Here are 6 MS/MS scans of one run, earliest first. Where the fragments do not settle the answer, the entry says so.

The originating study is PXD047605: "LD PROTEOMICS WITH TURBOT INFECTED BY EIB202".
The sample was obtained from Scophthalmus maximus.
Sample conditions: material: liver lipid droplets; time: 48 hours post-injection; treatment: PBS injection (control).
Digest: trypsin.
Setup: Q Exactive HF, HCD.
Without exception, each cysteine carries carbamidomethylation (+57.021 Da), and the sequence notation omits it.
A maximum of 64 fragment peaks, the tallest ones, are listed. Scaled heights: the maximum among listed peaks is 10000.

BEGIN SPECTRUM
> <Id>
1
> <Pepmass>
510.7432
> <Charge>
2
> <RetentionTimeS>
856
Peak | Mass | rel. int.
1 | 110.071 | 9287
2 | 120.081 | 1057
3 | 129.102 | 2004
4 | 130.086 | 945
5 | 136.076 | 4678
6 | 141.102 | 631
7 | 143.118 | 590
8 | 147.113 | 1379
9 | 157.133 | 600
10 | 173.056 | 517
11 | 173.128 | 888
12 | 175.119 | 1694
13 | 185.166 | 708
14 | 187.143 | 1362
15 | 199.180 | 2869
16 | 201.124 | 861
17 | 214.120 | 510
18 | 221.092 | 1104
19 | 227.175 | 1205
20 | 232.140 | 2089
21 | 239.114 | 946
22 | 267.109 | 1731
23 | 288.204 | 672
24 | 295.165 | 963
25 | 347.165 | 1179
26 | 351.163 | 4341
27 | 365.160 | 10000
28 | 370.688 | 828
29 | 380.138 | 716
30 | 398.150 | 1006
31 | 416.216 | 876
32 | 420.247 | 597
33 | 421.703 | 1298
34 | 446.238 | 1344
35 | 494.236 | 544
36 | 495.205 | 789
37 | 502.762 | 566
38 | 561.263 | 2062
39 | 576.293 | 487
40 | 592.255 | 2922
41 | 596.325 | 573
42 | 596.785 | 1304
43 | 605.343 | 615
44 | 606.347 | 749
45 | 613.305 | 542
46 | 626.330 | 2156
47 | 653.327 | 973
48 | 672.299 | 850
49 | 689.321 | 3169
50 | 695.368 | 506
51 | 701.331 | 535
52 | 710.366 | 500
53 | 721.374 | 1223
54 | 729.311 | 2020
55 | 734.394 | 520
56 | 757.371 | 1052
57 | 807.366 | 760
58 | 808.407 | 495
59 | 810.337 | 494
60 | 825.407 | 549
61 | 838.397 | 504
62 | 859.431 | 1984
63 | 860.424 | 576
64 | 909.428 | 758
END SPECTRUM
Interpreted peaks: 175.119 y1 +R | 288.204 y2 +L | 605.343 y5 +SVM | 173.056 b2 +GD
Likeliest peptide: GDQDSVMLR (moderate, 65%)

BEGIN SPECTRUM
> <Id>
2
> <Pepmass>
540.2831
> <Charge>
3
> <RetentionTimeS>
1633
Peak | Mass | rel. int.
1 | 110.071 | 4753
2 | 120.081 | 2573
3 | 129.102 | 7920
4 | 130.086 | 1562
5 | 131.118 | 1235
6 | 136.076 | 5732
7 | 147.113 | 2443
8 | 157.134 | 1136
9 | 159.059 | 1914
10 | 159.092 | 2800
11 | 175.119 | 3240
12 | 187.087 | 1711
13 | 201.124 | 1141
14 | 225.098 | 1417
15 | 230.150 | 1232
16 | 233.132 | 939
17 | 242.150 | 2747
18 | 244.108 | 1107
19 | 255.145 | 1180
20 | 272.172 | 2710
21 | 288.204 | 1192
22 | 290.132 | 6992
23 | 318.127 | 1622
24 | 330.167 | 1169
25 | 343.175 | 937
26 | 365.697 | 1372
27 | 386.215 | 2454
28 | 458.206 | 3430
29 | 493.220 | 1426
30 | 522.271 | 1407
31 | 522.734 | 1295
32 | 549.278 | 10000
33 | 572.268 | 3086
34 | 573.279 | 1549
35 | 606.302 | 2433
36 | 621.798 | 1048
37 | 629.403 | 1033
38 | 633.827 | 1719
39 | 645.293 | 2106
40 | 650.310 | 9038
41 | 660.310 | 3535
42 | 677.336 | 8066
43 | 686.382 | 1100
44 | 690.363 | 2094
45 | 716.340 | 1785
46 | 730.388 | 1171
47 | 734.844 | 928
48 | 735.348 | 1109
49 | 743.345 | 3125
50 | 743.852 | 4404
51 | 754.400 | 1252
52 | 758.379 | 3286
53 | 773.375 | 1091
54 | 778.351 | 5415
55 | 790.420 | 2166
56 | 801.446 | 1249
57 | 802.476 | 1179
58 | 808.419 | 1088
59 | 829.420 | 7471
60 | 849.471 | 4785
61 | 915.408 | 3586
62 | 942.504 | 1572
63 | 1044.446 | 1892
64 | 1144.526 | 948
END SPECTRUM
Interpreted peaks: nothing assigned
Likeliest peptide: not identified
Several fragments fit a peptide of similar m/z: MWGVVEHGDIGCTR (3+, m/z 539.58): 175.119 y1 | 318.127 b2 | 493.220 y4 | 606.302 y5 | 778.351 y7 | 915.408 y8 | 1044.446 y9

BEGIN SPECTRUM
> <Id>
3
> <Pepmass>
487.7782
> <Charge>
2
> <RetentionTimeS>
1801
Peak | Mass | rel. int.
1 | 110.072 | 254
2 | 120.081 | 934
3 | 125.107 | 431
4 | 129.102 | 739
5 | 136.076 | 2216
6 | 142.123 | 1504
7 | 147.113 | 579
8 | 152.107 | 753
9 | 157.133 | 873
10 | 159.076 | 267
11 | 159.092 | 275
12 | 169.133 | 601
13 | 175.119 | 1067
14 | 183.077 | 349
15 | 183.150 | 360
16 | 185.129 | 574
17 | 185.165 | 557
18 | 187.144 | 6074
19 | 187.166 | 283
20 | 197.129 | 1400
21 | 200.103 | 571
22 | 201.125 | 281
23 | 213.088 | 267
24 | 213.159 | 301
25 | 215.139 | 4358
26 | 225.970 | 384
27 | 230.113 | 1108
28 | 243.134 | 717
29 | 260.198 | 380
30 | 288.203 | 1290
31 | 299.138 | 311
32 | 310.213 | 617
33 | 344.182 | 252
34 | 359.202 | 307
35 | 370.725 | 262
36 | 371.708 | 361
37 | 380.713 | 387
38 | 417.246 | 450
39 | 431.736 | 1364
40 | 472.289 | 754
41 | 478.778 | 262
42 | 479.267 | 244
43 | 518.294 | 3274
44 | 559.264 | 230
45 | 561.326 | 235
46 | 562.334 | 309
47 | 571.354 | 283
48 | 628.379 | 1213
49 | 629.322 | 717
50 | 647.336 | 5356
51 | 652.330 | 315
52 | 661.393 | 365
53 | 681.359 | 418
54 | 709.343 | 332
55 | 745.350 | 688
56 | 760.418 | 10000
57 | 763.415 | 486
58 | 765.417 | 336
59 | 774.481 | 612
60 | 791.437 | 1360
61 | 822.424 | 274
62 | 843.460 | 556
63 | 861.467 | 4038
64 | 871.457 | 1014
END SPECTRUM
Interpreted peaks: 175.119 y1 +R | 288.203 y2 +L | 417.246 y3 +E | 518.294 y4 +T | 647.336 y5 +E | 760.418 y6 +L | 380.713 y6++ | 861.467 y7 +T | 215.139 b2 +LT | 629.322 y5-H2O | 371.708 y6-H2O++ | 843.460 y7-H2O | 197.129 b2-H2O | 310.213 b3-H2O | 187.144 a2 | 478.778 p-H2O++ | 479.267 p-NH3++ | 243.134 int LE | 344.182 int TLE
Likeliest peptide: LTLETELR (very strong, 99%)
Mods: none
Calculated monoisotopic mass: 973.5444 Da
Share of listed intensity explained: 61%
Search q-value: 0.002

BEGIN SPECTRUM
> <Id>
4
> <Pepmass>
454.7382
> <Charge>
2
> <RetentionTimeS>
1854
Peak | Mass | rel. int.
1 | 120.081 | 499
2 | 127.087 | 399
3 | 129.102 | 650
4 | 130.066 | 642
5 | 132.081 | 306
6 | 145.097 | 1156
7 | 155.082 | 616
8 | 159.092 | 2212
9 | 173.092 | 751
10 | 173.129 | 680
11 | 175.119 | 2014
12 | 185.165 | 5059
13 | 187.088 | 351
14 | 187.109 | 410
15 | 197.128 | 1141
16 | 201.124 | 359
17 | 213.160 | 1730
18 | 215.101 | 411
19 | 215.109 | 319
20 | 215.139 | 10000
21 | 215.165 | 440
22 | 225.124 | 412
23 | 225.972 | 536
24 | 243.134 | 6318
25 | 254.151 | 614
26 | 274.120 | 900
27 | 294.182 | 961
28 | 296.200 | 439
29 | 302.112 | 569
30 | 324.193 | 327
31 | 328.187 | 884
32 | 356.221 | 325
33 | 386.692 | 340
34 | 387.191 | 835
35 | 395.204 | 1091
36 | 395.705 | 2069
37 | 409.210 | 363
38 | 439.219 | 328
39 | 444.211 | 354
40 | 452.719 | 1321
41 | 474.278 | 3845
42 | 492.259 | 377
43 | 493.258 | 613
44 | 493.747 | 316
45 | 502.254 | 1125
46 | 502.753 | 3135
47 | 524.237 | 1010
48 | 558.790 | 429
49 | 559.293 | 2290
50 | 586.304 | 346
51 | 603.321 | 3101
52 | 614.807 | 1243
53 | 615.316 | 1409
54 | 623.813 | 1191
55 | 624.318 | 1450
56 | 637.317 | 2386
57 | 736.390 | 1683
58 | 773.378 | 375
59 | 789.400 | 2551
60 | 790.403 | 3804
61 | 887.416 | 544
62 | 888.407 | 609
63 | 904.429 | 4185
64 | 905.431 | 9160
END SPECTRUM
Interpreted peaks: 294.182 y2 +FK | 409.210 y3 +D | 524.237 y4 +D | 637.317 y5 +L | 736.390 y6 +V | 173.092 b2 +AT | 129.102 y1-H2O | 155.082 b2-H2O | 254.151 b3-H2O | 145.097 a2 | 120.081 immonium F
Likeliest peptide: ATVLDDFK (strong, 85%)
Mods: none
Calculated monoisotopic mass: 907.4651 Da
Share of listed intensity explained: 11%
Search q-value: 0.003
Likely interfering peptide: IELVDWEGNKR (3+, m/z 453.57): 175.119 y1 | 243.134 b2 | 356.221 b3 | 474.278 y4 | 603.321 y5 | 789.400 y6 | 904.429 y7

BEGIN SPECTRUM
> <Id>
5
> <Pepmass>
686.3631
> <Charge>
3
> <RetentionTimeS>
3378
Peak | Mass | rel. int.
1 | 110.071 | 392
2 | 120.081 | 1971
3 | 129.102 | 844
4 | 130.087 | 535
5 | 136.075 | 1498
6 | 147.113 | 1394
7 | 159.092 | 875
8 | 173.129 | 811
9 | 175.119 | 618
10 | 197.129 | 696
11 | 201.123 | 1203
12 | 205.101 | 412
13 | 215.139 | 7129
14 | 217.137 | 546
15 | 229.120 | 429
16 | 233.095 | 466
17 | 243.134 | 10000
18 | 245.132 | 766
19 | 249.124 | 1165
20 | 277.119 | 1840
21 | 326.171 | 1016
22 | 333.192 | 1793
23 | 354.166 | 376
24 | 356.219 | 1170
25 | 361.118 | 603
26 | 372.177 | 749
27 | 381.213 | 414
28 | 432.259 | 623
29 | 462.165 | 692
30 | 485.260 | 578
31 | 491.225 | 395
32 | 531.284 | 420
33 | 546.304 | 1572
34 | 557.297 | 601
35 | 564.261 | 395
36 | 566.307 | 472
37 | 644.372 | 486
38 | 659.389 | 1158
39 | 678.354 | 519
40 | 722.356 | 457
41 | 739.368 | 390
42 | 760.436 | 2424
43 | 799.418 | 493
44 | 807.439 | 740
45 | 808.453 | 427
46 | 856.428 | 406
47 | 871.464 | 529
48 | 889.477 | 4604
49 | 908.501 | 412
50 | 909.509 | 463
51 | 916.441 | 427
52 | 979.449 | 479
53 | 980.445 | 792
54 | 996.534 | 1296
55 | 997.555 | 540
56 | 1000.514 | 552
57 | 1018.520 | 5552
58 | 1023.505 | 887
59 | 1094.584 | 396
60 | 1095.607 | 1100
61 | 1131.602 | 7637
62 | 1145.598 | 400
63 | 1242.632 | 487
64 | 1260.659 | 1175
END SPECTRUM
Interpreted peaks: nothing assigned
Likeliest peptide: no confident match

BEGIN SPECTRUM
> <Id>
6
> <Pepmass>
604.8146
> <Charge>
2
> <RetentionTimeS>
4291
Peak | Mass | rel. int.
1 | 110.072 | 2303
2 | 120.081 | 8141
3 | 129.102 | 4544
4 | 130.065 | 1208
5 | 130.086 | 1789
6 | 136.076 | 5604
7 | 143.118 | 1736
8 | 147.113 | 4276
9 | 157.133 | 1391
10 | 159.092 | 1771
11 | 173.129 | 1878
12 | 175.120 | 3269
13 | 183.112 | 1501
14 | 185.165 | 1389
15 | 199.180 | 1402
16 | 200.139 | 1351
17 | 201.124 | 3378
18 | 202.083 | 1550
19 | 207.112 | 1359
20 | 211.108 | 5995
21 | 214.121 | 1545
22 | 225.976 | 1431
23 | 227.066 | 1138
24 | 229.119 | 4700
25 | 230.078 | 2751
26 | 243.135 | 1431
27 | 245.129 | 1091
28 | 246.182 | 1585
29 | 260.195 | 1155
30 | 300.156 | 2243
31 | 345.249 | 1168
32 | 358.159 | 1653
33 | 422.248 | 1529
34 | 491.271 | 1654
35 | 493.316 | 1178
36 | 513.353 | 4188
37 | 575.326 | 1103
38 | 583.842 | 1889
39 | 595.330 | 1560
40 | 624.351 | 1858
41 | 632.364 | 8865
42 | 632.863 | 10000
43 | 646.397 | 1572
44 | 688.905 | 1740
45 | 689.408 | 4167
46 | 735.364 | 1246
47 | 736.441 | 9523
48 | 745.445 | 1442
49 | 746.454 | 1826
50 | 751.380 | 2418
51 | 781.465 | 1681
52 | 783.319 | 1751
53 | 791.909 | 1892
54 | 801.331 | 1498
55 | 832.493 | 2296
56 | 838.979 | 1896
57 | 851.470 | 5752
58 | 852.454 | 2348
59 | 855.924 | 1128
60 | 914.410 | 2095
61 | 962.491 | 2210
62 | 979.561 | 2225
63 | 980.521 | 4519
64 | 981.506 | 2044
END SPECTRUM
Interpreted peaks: 147.113 y1 +K | 246.182 y2 +V | 345.249 y3 +V | 736.441 y6 +PFF | 851.470 y7 +D | 980.521 y8 +E | 229.119 b2 +[+42.0106]-SV | 358.159 b3 +E | 129.102 y1-H2O | 130.086 y1-NH3 | 962.491 y8-H2O | 211.108 b2-H2O | 201.124 a2 | 120.081 immonium F
Likeliest peptide: [+42.0106]-SVEDPFFVVK (strong, 90%)
Mods: acetylation on the N-terminus
Calculated monoisotopic mass: 1207.6125 Da
Share of listed intensity explained: 35%
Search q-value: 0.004